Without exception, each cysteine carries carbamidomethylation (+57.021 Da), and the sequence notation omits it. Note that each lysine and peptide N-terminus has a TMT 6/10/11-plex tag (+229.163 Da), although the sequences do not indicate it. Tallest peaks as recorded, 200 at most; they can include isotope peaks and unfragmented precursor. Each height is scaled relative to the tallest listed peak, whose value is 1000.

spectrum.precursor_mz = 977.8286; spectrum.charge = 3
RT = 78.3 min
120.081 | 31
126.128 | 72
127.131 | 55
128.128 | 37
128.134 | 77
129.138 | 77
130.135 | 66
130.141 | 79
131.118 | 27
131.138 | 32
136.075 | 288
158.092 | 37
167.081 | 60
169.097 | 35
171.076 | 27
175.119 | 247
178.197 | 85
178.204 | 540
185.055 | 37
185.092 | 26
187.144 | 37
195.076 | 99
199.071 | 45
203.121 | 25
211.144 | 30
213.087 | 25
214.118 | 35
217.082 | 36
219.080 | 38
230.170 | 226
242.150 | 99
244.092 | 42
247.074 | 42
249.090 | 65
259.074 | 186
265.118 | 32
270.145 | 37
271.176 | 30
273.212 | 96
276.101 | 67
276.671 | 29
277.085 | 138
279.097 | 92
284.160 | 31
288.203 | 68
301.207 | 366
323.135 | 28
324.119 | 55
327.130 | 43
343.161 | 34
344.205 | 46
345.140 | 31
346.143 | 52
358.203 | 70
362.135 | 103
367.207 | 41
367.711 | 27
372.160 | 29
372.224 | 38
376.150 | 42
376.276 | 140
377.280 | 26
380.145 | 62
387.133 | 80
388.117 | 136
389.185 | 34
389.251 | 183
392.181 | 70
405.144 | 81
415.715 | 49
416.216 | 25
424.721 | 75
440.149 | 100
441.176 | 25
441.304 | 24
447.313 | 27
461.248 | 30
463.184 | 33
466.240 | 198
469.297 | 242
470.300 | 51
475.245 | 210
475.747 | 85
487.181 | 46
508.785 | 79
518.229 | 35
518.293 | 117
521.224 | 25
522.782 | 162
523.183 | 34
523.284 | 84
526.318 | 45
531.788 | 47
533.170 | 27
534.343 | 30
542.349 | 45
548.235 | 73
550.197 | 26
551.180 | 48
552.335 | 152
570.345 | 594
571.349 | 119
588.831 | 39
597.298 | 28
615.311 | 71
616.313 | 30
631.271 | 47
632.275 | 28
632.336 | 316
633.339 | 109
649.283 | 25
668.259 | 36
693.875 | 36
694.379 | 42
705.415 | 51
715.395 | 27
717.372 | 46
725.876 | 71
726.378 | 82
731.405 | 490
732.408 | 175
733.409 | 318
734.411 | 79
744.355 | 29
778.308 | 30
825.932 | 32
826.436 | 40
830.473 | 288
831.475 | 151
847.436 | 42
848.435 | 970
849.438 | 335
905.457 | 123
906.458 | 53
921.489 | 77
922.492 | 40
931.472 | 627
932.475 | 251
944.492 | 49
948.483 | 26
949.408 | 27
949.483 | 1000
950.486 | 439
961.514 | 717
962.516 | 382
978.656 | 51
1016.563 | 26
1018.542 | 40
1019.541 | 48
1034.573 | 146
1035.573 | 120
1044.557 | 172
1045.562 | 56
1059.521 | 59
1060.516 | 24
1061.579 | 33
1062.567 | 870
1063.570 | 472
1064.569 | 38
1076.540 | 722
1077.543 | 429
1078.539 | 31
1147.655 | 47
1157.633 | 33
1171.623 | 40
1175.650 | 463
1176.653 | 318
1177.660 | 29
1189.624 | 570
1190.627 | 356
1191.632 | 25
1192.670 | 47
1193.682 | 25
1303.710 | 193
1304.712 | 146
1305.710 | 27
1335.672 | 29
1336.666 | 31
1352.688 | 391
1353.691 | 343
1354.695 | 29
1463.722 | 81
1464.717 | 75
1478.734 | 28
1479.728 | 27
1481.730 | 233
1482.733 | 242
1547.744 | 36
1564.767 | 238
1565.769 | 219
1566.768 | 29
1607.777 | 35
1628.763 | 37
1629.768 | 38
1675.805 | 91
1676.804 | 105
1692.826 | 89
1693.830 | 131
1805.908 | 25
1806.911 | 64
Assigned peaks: 126.128 = reporter ion, 127.131 = reporter ion, 128.128 = reporter ion, 128.134 = reporter ion, 129.138 = reporter ion, 130.135 = reporter ion, 130.141 = reporter ion, 131.138 = reporter ion, 136.075 = imm(Y), 158.092 = y1-NH3, 169.097 = internal PA, 175.119 = y1, 199.071 = internal DT-H2O, 214.118 = internal VN, 217.082 = internal DT, 219.080 = internal DM-CO, 230.170 = tag ion, 242.150 = internal LQ, 244.092 = internal NE, 247.074 = internal DM, 249.090 = internal M[+15.9949]E-CO, 259.074 = internal M[+15.9949]E-H2O, 265.118 = internal TY, 270.145 = internal PAT, 271.176 = y2-NH3, 273.212 = a1, 276.101 = internal QM[+15.9949], 277.085 = internal M[+15.9949]E, 279.097 = internal YD, 288.203 = y2, 301.207 = b1, 327.130 = internal NET-H2O, 343.161 = internal VNE, 345.140 = internal NET, 346.143 = internal DMV, 362.135 = internal TYD-H2O, 372.224 = y3-NH3, 380.145 = internal TYD, 387.133 = internal QM[+15.9949]E-H2O, 389.185 = internal LQM[+15.9949], 389.251 = y3, 392.181 = internal YLD, 405.144 = internal QM[+15.9949]E, 440.149 = internal M[+15.9949]EY, 441.304 = a3, 469.297 = b3, 470.300 = b3 isotope, 518.229 = internal LQM[+15.9949]E, 518.293 = y4, 521.224 = internal EYLD, 542.349 = a4, 548.235 = internal PATYD, 552.335 = b4-H2O, 570.345 = b4, 571.349 = b4 isotope, 615.311 = y5-NH3, 616.313 = y5-NH3 isotope, 632.336 = y5, 633.339 = y5 isotope, 649.283 = internal PATYDT, 705.415 = a5, 715.395 = b5-H2O, 731.405 = y6, 732.408 = y6 isotope, 733.409 = b5, 734.411 = b5 isotope, 830.473 = y7, 831.475 = y7 isotope, 848.435 = b6, 849.438 = b6 isotope, 921.489 = a7, 922.492 = a7 isotope, 931.472 = b7-H2O, 932.475 = b7-H2O isotope, 944.492 = y8-NH3, 949.483 = b7, 950.486 = b7 isotope, 961.514 = y8, 962.516 = y8 isotope, 1034.573 = a8, 1035.573 = a8 isotope, 1044.557 = b8-H2O, 1045.562 = b8-H2O isotope, 1059.521 = y9-NH3, 1060.516 = y9-NH3 isotope, 1062.567 = b8, 1063.570 = b8 isotope, 1064.569 = b8 2nd isotope, 1076.540 = y9, 1077.543 = y9 isotope, 1078.539 = y9 2nd isotope, 1147.655 = a9, 1157.633 = b9-H2O, 1171.623 = y10-H2O, 1175.650 = b9, 1176.653 = b9 isotope, 1177.660 = b9 2nd isotope, 1189.624 = y10, 1190.627 = y10 isotope, 1191.632 = y10 2nd isotope, 1303.710 = b10, 1304.712 = b10 isotope, 1305.710 = b10 2nd isotope, 1335.672 = y11-NH3, 1336.666 = y11-NH3 isotope, 1352.688 = y11, 1353.691 = y11 isotope, 1354.695 = y11 2nd isotope, 1463.722 = y12-H2O, 1464.717 = y12-H2O isotope, 1481.730 = y12, 1482.733 = y12 isotope, 1564.767 = y13-CH4SO, 1565.769 = y13-CH4SO isotope, 1566.768 = y13-CH4SO 2nd isotope, 1628.763 = y13, 1629.768 = y13 isotope, 1692.826 = y14-CH4SO, 1693.830 = y14-CH4SO isotope, 1805.908 = y15-CH4SO
What it could be:
- APATYDTLLQM[+15.9949]EYLDMVVNETLR (99%)
Chemical formula: C126[13C]4H208N29[15N]O42S2
Theoretical neutral mass: 2930.4608 Da
Precursor mass error: +1.1 ppm
Bonds covered: 21 of 22

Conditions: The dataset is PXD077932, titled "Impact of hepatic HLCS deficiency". Source species: Mus musculus. Conditions of this sample: run type: fraction series; material: liver; genotype: Hlcs floxed; time: 24 h fasted; tmt mix: eGFP-injected control and iCre-injected Hlcs liver knockout; fraction: 3. The proteins underwent trypsin digestion. Tandem mass spectra were obtained on Orbitrap Fusion Lumos by means of HCD fragmentation.